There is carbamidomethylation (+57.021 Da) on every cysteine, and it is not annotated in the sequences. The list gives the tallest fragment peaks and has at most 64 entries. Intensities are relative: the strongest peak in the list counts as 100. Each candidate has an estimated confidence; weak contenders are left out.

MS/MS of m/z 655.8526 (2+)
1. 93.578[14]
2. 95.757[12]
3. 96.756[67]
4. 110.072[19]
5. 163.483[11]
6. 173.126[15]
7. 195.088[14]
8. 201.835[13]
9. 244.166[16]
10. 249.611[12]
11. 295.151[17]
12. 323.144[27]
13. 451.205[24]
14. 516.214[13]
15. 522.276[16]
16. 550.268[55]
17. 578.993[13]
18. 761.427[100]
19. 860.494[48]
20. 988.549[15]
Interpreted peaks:
imm(H) 110.072
internal GH 195.088
y(2) 244.166
a(4) 295.151
b(4) 323.144
b(5) 451.205
a(6) 522.276
b(6) 550.268
y(6) 761.427
y(7) 860.494
y(8) 988.549
Suggested sequence: GAGHQVPTYRPK
Estimated confidence: 90%
Not ruled out: none
Formula: C58H91N19O16
Theoretical neutral mass: 1309.6891 Da
Precursor error: +1.2 ppm
Bonds covered: 4 of 11
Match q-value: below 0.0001
Observed mass: 1309.691 Da

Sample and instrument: Sample: Trichoplax sp. H2. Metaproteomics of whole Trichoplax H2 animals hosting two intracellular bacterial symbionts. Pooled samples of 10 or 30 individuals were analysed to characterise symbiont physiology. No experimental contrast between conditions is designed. The sample: material: whole animals. Protease: trypsin. Tandem mass spectra were obtained on Q Exactive by means of HCD fragmentation.